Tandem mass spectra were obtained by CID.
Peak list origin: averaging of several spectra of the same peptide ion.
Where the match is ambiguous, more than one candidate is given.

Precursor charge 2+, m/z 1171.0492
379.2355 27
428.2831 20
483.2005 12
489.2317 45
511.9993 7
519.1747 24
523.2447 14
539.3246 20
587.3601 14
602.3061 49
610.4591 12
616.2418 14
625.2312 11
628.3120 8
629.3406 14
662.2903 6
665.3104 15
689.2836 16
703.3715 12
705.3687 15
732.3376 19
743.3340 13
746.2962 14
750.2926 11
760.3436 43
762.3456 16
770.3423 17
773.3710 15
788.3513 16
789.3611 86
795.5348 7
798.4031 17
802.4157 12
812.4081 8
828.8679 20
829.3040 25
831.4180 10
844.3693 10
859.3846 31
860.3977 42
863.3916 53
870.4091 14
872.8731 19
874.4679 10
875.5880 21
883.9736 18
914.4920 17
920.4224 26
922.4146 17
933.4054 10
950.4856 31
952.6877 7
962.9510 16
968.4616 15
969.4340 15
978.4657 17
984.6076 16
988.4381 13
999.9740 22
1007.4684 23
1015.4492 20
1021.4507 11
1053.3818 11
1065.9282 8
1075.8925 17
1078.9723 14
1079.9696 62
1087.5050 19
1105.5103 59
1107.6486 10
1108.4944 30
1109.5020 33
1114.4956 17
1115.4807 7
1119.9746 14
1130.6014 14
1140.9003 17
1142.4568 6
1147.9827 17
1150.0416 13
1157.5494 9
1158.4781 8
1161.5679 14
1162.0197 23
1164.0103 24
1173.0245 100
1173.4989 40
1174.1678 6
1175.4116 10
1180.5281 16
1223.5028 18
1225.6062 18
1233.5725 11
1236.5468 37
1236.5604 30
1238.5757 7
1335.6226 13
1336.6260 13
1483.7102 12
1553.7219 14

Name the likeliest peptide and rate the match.
LAC(cam)TGEGVAFVGASASC(cam)TLQDAR
Estimated confidence: high
Also possible: none

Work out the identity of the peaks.
y4 (489.23) | y5 (602.31) | b7 (689.28) | y6 (703.37) | b8-H2O (770.34) | b8 (788.35) | b9 (859.38) | y7 (863.39) | y8-NH3 (933.41) | b10-H2O (988.44) | y9 (1021.45) | y21(2+) (1078.97) | b11-H2O (1087.51) | b11 (1105.51) | y10 (1108.49) | y10 M+1 (1109.50) | y22(2+) (1114.50) | parent-H2O(2+) (1162.02) | b13 (1233.57) | y12 (1236.56) | y13 (1335.62) | y13 M+1 (1336.63) | y15 (1553.72)